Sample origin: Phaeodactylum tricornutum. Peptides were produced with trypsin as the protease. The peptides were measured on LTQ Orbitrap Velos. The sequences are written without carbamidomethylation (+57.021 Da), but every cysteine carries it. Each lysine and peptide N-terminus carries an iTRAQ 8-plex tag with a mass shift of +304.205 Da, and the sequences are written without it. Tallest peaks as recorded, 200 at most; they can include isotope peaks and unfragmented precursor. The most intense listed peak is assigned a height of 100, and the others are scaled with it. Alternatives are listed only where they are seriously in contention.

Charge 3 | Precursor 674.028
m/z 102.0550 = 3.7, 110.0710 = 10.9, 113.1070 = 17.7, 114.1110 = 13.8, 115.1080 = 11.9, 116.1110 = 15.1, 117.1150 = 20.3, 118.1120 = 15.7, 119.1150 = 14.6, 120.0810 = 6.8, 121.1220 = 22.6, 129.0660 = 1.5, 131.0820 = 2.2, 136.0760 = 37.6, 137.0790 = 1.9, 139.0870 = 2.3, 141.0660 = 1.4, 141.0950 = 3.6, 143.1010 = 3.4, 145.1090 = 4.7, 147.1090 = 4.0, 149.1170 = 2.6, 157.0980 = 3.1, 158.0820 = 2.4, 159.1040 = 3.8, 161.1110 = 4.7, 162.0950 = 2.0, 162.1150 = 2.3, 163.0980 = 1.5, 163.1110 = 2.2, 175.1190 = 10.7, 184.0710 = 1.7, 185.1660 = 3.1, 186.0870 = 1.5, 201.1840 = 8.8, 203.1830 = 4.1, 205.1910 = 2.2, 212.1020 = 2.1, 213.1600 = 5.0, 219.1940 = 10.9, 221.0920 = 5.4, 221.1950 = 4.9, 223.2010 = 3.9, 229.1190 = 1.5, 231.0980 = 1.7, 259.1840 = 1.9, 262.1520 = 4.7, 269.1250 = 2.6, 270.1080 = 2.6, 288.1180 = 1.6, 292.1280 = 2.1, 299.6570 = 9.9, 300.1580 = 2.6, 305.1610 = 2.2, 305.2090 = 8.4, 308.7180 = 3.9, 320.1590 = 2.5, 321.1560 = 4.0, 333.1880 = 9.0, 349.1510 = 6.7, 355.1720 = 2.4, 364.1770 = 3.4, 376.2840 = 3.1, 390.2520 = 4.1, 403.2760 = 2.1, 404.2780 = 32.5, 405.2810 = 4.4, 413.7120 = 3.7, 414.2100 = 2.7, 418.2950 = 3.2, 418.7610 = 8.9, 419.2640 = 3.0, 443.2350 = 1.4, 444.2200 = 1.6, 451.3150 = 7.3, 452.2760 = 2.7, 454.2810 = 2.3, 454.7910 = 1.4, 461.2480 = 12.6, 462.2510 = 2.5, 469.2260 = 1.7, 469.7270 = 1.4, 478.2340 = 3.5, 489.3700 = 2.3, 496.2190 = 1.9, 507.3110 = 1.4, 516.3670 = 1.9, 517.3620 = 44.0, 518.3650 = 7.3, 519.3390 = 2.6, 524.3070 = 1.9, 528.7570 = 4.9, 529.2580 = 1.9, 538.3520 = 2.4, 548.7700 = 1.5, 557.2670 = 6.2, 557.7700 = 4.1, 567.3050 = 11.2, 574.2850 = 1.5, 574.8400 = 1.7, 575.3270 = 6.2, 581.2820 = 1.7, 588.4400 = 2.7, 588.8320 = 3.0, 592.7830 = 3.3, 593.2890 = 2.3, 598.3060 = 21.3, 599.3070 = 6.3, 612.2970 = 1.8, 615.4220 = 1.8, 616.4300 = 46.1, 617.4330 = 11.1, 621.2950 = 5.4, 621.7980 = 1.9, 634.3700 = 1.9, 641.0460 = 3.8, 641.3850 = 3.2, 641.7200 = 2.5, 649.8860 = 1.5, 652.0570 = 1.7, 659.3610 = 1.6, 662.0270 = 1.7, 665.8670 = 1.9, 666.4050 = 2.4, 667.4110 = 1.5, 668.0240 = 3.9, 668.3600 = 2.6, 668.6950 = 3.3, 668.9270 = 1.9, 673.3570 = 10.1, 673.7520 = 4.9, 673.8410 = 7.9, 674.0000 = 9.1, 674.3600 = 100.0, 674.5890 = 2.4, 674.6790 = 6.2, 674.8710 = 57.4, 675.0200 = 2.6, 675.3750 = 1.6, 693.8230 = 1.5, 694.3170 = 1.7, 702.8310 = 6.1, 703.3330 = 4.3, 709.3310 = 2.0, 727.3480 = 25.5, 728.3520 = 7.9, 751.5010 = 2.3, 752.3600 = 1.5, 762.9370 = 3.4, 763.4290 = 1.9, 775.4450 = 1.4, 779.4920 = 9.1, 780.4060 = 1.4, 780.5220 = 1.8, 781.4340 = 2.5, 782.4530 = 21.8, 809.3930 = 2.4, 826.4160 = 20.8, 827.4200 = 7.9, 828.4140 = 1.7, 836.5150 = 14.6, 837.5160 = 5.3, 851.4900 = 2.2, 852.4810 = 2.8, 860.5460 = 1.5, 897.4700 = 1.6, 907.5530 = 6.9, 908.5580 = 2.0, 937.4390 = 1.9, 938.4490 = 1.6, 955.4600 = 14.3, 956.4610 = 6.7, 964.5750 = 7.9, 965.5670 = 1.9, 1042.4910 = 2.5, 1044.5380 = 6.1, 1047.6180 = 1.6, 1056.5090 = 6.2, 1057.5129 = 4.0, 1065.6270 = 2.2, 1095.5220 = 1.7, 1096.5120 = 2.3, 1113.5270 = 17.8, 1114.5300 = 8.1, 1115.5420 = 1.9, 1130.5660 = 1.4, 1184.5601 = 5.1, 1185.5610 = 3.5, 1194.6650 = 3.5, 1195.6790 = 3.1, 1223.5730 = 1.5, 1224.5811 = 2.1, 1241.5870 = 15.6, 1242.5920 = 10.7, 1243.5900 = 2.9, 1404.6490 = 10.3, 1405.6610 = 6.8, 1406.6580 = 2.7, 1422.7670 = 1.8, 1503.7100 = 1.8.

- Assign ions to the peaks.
  m/z 175.1190: y1+ +R
m/z 262.1520: y2+ +S
m/z 333.1880: y3+ +A
m/z 461.2480: y4+ +Q
m/z 598.3060: y5+ +H
m/z 299.6570: y5++
m/z 727.3480: y6+ +E
m/z 364.1770: y6++
m/z 826.4160: y7+ +V
m/z 413.7120: y7++
m/z 955.4600: y8+ +E
m/z 478.2340: y8++
m/z 1056.5090: y9+ +T
m/z 528.7570: y9++
m/z 1113.5270: y10+ +G
m/z 557.2670: y10++
m/z 1184.5601: y11+ +A
m/z 592.7830: y11++
m/z 1241.5870: y12+ +G
m/z 621.2950: y12++
m/z 1404.6490: y13+ +Y
m/z 702.8310: y13++
m/z 1503.7100: y14+ +V
m/z 752.3600: y14++
m/z 404.2780: b1+ +V
m/z 517.3620: b2+ +L
m/z 616.4300: b3+ +V
m/z 779.4920: b4+ +Y
m/z 836.5150: b5+ +G
m/z 907.5530: b6+ +A
m/z 964.5750: b7+ +G
m/z 1065.6270: b8+ +T
m/z 1194.6650: b9+ +E
m/z 1422.7670: b11+ +VE
m/z 443.2350: y4-H2O+
m/z 444.2200: y4-NH3+
m/z 581.2820: y5-NH3+
m/z 709.3310: y6-H2O+
m/z 355.1720: y6-H2O++
m/z 809.3930: y7-NH3+
m/z 937.4390: y8-H2O+
m/z 469.2260: y8-H2O++
m/z 1095.5220: y10-H2O+
m/z 1096.5120: y10-NH3+
m/z 1223.5730: y12-H2O+
m/z 612.2970: y12-H2O++
m/z 693.8230: y13-H2O++
m/z 694.3170: y13-NH3++
m/z 1047.6180: b8-H2O+
m/z 376.2840: a1+
m/z 489.3700: a2+
m/z 588.4400: a3+
m/z 751.5010: a4+
m/z 668.0240: p-H2O+++
m/z 129.0660: int GA
m/z 185.1660: int LV-CO
m/z 186.0870: int GAG
m/z 213.1600: int LV
m/z 221.0920: int YG
m/z 229.1190: int EV
m/z 231.0980: int TE
m/z 270.1080: int GTE-H2O
m/z 288.1180: int GTE
m/z 292.1280: int YGA
m/z 320.1590: int VYG
m/z 349.1510: int YGAG
m/z 102.0550: E immonium
m/z 110.0710: H immonium
m/z 136.0760: Y immonium
m/z 113.1070: reporter
m/z 114.1110: reporter
m/z 115.1080: reporter
m/z 116.1110: reporter
m/z 117.1150: reporter
m/z 118.1120: reporter
m/z 119.1150: reporter
m/z 121.1220: reporter
m/z 137.0790: Y immonium isotope
m/z 300.1580: y5++ isotope
m/z 405.2810: b1+ isotope
m/z 414.2100: y7++ isotope
m/z 462.2510: y4+ isotope
m/z 469.7270: y8-H2O++ isotope
m/z 518.3650: b2+ isotope
m/z 529.2580: y9++ isotope
m/z 557.7700: y10++ isotope
m/z 593.2890: y11++ isotope
m/z 599.3070: y5+ isotope
m/z 617.4330: b3+ isotope
m/z 621.7980: y12++ isotope
m/z 668.3600: p-H2O+++ isotope
m/z 668.6950: p-H2O+++ 2nd isotope
m/z 703.3330: y13++ isotope
m/z 728.3520: y6+ isotope
m/z 827.4200: y7+ isotope
m/z 837.5160: b5+ isotope
m/z 908.5580: b6+ isotope
m/z 938.4490: y8-H2O+ isotope
m/z 956.4610: y8+ isotope
m/z 1057.5129: y9+ isotope
m/z 1114.5300: y10+ isotope
m/z 1115.5420: y10+ 2nd isotope
m/z 1185.5610: y11+ isotope
m/z 1195.6790: b9+ isotope
m/z 1224.5811: y12-H2O+ isotope
m/z 1242.5920: y12+ isotope
m/z 1243.5900: y12+ 2nd isotope
m/z 1405.6610: y13+ isotope
m/z 1406.6580: y13+ 2nd isotope

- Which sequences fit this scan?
  VLVYGAGTEVEHQASR (99%)

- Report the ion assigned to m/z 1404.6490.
  The annotation at m/z 1404.6490 is y13+, which stands for the last 13 residues (YGAGTEVEHQASR), charge 1+.

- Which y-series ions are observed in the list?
  y1, y2, y3, y4, y5, y6, y7, y8, y9, y10, y11, y12, y13 and y14.